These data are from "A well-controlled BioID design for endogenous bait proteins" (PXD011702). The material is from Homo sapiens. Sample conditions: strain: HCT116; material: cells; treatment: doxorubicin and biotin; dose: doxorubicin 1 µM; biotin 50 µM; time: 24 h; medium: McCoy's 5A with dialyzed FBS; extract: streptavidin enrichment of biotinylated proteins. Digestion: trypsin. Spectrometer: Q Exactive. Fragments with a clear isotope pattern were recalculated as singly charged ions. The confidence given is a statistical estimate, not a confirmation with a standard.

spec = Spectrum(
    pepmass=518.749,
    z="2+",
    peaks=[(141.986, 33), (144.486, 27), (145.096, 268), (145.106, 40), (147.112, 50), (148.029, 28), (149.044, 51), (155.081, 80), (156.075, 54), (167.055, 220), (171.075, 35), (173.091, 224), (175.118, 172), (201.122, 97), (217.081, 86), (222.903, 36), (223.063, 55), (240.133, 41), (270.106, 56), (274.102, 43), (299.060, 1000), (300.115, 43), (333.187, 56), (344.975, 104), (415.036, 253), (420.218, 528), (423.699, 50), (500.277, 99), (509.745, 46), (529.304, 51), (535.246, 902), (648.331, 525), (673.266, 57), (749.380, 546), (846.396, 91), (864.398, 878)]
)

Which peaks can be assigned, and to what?
  145.10 a2
  155.08 b2-H2O
  173.09 b2
  175.12 y1
  217.08 int(TD)
  270.11 b3-H2O
  333.19 y3
  420.22 y4
  423.70 y8-H2O 2+
  509.75 prec-H2O 2+
  535.25 y5
  648.33 y6
  749.38 y7
  846.40 y8-H2O
  864.40 y8

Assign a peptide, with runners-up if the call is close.
ATDTLDSTGR 99%

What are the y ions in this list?
y1, y3, y4, y5, y6, y7 and y8.

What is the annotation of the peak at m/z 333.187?
m/z: 333.187 | Ion: y3 | Description: the last 3 residues (TGR), charge 1+

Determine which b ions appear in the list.
b2.